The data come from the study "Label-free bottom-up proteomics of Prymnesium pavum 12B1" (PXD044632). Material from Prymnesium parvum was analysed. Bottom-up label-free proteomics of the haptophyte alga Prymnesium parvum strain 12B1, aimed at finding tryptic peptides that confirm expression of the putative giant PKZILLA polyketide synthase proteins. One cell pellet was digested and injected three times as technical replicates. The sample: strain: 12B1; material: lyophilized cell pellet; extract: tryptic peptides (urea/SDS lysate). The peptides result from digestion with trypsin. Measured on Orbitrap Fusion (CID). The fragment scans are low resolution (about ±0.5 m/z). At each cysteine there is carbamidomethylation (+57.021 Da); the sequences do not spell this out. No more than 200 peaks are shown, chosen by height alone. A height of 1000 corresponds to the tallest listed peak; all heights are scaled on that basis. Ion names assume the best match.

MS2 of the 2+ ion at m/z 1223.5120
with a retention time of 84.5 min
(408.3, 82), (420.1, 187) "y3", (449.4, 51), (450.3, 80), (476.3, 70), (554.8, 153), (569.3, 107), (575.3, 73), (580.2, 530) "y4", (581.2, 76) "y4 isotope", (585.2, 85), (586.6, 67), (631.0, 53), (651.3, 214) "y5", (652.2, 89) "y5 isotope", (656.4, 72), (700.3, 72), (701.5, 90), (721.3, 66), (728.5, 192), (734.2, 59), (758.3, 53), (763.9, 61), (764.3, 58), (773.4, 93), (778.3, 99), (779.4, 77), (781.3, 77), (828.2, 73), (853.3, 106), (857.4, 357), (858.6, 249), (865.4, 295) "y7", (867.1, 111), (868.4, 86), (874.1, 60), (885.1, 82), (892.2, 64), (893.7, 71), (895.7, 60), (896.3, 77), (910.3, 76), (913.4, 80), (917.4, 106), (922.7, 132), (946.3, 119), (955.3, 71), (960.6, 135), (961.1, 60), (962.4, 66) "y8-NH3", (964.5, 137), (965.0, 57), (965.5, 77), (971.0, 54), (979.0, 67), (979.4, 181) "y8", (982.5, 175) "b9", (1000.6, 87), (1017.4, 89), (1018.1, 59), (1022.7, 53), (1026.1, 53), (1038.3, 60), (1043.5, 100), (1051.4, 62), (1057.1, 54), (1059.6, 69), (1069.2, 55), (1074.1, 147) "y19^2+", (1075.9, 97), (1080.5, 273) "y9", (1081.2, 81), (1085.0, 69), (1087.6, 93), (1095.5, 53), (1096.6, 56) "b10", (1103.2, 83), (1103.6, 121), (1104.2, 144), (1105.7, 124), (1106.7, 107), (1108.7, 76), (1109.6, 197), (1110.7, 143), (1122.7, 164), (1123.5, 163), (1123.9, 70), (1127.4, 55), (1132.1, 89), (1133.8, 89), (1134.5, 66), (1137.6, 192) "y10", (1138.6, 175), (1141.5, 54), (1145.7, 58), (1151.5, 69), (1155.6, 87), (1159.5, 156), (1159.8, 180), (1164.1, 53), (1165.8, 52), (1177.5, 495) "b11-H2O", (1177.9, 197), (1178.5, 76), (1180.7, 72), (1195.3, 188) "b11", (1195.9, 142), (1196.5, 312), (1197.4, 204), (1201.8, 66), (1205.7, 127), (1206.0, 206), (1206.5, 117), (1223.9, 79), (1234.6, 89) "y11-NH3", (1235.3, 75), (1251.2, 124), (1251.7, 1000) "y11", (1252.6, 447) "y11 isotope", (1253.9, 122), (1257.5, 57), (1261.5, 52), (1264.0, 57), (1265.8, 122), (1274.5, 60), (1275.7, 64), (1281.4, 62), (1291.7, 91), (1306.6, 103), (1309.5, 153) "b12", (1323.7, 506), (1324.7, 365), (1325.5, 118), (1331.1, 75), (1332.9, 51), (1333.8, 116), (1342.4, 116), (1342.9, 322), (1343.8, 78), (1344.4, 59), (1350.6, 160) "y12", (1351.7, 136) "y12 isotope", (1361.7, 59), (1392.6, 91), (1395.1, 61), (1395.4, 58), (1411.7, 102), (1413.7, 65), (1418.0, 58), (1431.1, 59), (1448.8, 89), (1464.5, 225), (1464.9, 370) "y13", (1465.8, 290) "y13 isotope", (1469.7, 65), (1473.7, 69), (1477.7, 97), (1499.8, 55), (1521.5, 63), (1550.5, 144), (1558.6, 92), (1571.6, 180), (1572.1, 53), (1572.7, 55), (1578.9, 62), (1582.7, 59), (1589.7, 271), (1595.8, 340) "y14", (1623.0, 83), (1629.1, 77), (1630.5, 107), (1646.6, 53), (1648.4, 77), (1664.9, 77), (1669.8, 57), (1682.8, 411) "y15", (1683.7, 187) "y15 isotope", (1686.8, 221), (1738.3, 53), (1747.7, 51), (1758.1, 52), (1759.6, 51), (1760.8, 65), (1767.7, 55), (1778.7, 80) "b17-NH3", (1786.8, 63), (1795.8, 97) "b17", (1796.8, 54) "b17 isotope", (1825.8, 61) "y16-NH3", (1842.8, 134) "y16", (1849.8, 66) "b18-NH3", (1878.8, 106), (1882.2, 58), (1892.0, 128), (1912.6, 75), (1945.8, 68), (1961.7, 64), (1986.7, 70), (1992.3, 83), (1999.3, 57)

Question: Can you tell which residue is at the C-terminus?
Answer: Lysine [K].

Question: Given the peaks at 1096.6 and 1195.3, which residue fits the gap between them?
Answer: For a gap of 98.7, the match is valine (V), with residue mass 99.1.

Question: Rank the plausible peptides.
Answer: EGICGSCSMNVNGTNTLACLCK [0.99]

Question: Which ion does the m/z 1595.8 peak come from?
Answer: m/z 1595.8 is identified as y14, representing the last 14 residues (MNVNGTNTLACLCK), charge 1+.